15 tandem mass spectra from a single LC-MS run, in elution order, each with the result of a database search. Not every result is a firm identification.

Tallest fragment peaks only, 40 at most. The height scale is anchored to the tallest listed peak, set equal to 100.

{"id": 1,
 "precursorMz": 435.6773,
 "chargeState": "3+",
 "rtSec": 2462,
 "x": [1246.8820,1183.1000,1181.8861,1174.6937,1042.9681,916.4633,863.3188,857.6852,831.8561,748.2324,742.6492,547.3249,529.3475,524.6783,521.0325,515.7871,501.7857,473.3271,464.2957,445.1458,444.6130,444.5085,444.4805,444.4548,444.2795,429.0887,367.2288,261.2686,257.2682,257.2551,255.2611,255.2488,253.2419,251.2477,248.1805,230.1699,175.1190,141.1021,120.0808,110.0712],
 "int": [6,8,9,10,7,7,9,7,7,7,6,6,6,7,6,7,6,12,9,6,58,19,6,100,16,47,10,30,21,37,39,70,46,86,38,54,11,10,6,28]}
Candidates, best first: unassigned

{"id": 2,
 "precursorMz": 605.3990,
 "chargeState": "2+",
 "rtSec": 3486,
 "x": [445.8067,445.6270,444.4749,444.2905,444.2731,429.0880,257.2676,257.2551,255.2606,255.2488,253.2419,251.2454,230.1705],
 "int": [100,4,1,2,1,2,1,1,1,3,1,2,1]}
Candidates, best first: none found

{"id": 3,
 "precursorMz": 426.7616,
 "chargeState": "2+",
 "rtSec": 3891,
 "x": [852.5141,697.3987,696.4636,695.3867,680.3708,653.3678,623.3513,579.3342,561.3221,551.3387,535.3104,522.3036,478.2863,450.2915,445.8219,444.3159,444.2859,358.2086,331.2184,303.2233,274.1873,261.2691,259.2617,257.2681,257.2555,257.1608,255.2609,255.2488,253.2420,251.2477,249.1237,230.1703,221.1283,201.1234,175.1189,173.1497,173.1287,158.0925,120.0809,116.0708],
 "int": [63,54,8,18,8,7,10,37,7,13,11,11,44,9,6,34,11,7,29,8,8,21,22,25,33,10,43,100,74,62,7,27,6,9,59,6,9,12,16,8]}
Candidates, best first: no reliable match

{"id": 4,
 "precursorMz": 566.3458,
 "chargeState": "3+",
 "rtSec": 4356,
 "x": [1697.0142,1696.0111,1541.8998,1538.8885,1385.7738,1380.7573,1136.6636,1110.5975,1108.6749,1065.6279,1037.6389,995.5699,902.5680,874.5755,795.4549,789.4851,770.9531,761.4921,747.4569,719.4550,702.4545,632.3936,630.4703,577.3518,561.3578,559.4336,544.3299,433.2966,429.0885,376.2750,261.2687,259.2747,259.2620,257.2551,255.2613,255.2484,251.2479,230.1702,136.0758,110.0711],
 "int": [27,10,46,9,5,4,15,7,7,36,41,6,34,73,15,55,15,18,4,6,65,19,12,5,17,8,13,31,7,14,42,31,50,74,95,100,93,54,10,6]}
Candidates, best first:
#1 (tmt)-K(tmt)DSLFGTNK(tmt), 0.80
Annotation: y1 (376.2750), y5 (795.4549), y7 (995.5699), y8 (1110.5975), b2 (702.4545), b3 (789.4851), b4 (902.5680), a1 (559.4336), a3 (761.4921), a4 (874.5755), precursor (1697.0142), intact tag (230.1702)

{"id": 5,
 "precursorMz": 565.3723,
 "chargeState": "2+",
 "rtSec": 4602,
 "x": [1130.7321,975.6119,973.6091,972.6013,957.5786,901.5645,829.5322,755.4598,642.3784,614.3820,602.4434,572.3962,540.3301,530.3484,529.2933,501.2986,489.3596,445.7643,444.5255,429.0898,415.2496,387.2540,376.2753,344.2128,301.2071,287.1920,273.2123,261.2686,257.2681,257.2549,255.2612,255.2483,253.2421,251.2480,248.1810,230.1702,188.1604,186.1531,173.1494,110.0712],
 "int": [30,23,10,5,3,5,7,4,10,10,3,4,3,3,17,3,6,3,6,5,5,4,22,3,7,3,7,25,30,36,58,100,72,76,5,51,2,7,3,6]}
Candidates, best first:
#1 (tmt)-APAALTK(tmt), 0.35
Annotation: y1 (376.2753), y6 (829.5322), b1 (301.2071), b4 (540.3301), y3-H2O (572.3962), a1 (273.2123), intact tag (230.1702)

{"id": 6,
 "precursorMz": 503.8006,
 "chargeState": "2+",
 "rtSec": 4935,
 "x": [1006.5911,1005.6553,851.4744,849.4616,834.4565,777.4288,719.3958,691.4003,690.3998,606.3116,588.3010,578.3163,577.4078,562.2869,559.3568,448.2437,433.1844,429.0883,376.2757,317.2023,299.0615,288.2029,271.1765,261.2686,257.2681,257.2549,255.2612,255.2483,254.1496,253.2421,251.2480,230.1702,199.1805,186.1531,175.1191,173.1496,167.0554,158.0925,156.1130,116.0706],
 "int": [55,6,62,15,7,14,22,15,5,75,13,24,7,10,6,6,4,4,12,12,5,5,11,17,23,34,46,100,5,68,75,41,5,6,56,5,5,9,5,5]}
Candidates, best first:
#1 (tmt)-SMGTLIR, 0.75
Annotation: y1 (175.1191), y2 (288.2029), y5 (559.3568), y6 (690.3998), b1 (317.2023), b2 (448.2437), b4 (606.3116), b5 (719.3958), y1-NH3 (158.0925), y2-NH3 (271.1765), b4-H2O (588.3010), a4 (578.3163), a5 (691.4003), precursor (1006.5911), intact tag (230.1702)

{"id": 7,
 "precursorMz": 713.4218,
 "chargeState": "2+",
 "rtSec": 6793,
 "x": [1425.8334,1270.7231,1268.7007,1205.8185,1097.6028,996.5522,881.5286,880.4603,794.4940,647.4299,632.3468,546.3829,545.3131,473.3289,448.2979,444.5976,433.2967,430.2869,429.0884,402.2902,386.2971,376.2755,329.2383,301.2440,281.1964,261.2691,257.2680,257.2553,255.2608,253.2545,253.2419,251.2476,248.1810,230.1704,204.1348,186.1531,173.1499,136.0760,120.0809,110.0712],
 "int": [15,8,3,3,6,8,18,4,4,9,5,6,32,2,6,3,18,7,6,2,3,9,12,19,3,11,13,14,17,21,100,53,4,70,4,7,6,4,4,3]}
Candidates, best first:
#1 (tmt)-LSDSFASLK(tmt), 0.85
Calculated mass: 1424.8281 Da
Mass error: +0.7 ppm
Protein match: Toll-like receptor 7 (A0A3Q2E4P2)
Annotation: y1 (376.2755), y4 (647.4299), y5 (794.4940), y6 (881.5286), y7 (996.5522), b2 (430.2869), b3 (545.3131), b4 (632.3468), a2 (402.2902), precursor (1425.8334), Imm-F (120.0809), intact tag (230.1704)

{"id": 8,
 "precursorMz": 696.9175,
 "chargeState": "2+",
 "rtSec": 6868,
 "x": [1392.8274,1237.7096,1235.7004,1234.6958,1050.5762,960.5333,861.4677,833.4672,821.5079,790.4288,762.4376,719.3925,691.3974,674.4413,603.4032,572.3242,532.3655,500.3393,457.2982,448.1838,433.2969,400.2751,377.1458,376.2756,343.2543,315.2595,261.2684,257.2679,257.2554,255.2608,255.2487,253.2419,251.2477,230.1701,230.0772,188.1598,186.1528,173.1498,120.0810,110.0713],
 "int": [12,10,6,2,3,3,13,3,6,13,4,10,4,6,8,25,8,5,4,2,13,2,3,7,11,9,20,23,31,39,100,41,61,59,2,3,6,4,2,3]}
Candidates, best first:
#1 (tmt)-LNMMAAK(tmt)R, 0.65
Annotation: y3 (603.4032), y4 (674.4413), y7 (1050.5762), b1 (343.2543), b2 (457.2982), b4 (719.3925), b5 (790.4288), b6 (861.4677), a1 (315.2595), precursor (1392.8274), intact tag (230.1701)

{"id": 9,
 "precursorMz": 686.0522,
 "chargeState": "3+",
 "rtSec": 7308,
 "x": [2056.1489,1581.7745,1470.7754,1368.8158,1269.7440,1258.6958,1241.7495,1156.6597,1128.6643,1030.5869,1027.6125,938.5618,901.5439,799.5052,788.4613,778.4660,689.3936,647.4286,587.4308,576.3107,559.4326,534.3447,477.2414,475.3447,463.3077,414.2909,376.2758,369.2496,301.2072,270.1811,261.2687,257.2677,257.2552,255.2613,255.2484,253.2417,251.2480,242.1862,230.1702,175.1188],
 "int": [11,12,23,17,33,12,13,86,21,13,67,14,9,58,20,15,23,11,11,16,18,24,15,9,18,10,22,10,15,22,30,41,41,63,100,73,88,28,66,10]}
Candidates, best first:
#1 (tmt)-LNGQRVGVYSTRSPHR, 0.30
#2 (tmt)-LVQRPDSYFMDVK(tmt), 0.20
More than one sequence is compatible with the scan.
Annotation, assuming the first: y1 (175.1188), precursor (2056.1489), intact tag (230.1702)
Probably mixed in: (tmt)-K(tmt)PDIDEIVLVGGSTR, charge 3, m/z 686.41; its peaks: y5 (477.2414), y6 (576.3107), y7 (689.3936), y8 (788.4613), b3 (799.5052), y9 (901.5439), b5 (1027.6125), y10 (1030.5869), b6 (1156.6597), y12 (1258.6958), b7 (1269.7440), b8 (1368.8158), y14 (1470.7754)

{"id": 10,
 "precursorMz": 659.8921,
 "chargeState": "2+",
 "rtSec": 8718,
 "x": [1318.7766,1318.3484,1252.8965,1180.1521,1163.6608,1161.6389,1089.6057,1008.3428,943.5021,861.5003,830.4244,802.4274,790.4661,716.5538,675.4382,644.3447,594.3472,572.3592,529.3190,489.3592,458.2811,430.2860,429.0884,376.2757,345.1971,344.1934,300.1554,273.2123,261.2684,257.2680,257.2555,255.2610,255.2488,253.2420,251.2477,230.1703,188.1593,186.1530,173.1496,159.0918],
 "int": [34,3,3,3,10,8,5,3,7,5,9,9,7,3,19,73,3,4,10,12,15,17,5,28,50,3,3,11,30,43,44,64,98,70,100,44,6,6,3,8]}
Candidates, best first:
#1 (tmt)-DIADWLK(tmt), 0.95
Calculated mass: 1317.7698 Da
Mass error: -0.1 ppm
Annotation: y1 (376.2757), y2 (489.3592), y3 (675.4382), y4 (790.4661), y5 (861.5003), b1 (345.1971), b2 (458.2811), b3 (529.3190), b4 (644.3447), b5 (830.4244), b6 (943.5021), a2 (430.2860), a5 (802.4274), precursor (1318.7766), IAD internal (300.1554), Imm-W (159.0918), intact tag (230.1703)

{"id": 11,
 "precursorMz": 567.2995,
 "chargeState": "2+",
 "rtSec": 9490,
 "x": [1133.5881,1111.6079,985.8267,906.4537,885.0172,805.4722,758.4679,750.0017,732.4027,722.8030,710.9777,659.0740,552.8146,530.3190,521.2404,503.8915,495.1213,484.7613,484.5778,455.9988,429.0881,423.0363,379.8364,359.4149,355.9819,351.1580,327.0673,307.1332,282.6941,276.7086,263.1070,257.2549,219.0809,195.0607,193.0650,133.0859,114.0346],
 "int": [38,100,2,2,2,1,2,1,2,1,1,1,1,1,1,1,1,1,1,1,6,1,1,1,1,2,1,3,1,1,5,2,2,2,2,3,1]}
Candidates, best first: no reliable match

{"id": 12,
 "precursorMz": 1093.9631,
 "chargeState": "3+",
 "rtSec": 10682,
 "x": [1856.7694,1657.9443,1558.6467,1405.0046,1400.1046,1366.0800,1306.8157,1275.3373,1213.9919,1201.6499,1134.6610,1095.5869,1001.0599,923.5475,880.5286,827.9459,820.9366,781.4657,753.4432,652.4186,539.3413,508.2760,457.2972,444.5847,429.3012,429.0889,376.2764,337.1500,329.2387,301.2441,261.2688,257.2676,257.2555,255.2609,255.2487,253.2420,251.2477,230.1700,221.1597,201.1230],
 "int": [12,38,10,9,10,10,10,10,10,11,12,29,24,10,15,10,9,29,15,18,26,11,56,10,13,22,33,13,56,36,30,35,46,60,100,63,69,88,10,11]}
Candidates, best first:
#1 (tmt)-VQPQAVAARPPVVDINDLSSLVEIYK(tmt), 0.90
Calculated mass: 3278.8644 Da
Mass error: +0.9 ppm
Annotation: y1 (376.2764), y2 (539.3413), y3 (652.4186), y4 (781.4657), y5 (880.5286), b1 (329.2387), b2 (457.2972), b5 (753.4432), b7 (923.5475), b14 (1657.9443), y18-H2O^2+ (1134.6610), a1 (301.2441), a2 (429.3012), PPVVD internal (508.2760), intact tag (230.1700)

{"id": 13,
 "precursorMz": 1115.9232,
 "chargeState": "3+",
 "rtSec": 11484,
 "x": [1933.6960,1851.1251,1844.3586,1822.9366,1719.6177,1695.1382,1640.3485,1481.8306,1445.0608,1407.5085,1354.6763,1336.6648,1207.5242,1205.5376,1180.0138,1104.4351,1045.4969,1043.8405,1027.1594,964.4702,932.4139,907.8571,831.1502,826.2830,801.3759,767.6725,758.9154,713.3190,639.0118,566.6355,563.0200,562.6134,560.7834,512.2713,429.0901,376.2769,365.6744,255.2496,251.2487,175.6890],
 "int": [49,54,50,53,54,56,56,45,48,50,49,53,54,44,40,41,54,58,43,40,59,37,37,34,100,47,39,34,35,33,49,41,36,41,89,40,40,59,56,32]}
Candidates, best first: unassigned

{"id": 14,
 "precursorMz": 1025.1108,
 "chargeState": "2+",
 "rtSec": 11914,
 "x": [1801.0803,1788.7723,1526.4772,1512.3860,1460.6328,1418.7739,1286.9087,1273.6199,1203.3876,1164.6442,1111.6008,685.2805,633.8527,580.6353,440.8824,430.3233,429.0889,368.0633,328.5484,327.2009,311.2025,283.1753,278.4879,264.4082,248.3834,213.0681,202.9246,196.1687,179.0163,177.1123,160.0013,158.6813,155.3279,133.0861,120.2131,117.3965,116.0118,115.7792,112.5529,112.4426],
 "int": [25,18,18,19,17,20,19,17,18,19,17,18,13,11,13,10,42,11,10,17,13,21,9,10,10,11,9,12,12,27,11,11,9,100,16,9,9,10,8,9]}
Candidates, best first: unknown

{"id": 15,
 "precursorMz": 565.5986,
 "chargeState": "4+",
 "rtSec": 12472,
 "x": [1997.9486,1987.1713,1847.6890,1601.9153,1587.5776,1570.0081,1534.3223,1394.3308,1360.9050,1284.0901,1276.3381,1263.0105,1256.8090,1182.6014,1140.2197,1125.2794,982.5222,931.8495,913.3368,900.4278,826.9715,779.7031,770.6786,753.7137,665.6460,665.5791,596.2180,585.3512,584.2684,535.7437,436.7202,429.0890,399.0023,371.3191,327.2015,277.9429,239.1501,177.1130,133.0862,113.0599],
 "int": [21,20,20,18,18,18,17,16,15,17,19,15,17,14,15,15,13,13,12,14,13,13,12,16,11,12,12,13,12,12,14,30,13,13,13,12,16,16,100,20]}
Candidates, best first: not identified

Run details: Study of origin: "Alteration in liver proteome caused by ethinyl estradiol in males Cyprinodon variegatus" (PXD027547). This sample is of Cyprinodon variegatus origin. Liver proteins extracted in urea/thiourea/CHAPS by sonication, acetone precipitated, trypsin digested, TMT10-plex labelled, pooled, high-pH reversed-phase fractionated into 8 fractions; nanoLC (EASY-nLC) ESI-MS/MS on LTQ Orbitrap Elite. For digestion, trypsin was used. The data come from LTQ Orbitrap Elite.